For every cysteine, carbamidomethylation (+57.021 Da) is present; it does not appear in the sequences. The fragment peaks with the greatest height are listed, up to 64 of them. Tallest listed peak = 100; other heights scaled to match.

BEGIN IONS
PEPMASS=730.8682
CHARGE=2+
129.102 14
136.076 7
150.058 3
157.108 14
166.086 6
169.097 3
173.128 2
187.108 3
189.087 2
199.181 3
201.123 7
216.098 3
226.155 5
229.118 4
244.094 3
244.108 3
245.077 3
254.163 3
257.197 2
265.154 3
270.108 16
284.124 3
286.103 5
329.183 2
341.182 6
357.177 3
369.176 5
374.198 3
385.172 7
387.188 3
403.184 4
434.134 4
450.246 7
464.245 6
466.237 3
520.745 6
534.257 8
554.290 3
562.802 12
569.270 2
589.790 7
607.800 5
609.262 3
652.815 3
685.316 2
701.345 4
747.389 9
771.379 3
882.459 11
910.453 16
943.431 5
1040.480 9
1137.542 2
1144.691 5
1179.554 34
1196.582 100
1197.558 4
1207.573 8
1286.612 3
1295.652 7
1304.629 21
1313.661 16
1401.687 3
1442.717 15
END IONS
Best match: RPPGREAYPGDVF
ID confidence: 90%
Not ruled out: none in contention
Mods: none | Monoisotopic mass: 1459.7208 Da | Mass error: +0.7 ppm | Protein match: ATP synthase subunit alpha, mitochondrial (atp-1, Q9XXK1) | Position in protein: 315-327 | Taxon: Caenorhabditis elegans | Neutral mass: 1459.722 Da | Residues whose order the peaks leave open: P3-Y8, P9-D11
Marked peaks: 166.086 y(1) +F, 265.154 y(2) +V, 534.257 y(5) +PGD, 1207.573 y(11), 1304.629 y(12) +P, 652.815 y(12)²⁺, 254.163 b(2) +RP, 464.245 b(8)²⁺, 1196.582 b(11) +PGD, 1295.652 b(12) +V, 1286.612 y(12)-H2O, 747.389 b(7)-NH3, 374.198 b(7)-NH3²⁺, 910.453 b(8)-NH3, 1179.554 b(11)-NH3, 589.790 b(11)-H2O²⁺, 270.108 internal PGD, 369.176 internal PGDV, 136.076 Y immonium

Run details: organism=Caenorhabditis elegans. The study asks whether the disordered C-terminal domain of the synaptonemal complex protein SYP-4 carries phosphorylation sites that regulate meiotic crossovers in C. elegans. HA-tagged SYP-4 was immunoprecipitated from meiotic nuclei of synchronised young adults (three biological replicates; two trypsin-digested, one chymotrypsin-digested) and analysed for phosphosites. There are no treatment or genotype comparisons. Protein digestion was performed with chymotrypsin.